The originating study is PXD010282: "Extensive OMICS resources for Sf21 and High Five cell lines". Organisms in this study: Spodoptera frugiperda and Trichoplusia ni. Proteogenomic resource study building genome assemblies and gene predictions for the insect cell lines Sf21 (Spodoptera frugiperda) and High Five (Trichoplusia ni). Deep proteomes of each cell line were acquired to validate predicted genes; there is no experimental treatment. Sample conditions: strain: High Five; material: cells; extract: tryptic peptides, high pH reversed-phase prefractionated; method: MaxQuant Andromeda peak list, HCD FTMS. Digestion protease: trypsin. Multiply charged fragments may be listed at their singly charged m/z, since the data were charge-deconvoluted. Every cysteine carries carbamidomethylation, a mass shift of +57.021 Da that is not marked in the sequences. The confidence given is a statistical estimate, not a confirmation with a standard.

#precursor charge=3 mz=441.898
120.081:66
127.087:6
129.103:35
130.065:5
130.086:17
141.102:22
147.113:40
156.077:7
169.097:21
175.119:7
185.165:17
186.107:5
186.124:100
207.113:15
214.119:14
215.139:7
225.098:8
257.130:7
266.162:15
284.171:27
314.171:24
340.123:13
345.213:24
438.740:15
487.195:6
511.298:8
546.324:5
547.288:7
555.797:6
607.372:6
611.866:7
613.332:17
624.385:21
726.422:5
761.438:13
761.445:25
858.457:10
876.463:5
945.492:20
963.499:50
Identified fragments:
mz,ion
147.11,y1
284.17,y2
511.30,y4
624.39,y5
761.45,y6
876.46,y7
438.74,y7^2
963.50,y8
555.80,y9^2
214.12,b2
129.10,y1-H2O
130.09,y1-NH3
266.16,y2-H2O
945.49,y8-H2O
186.12,a2
340.12,internal SN(deam)H
487.20,internal FSN(deam)H
120.08,imm F
Best hit: NVFSN(deam)HLNIHK (prob. 0.99)
Chemical formula: C59H90N18O17 | Monoisotopic mass: 1322.6731 Da | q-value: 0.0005 | Neutral mass: 1322.672 Da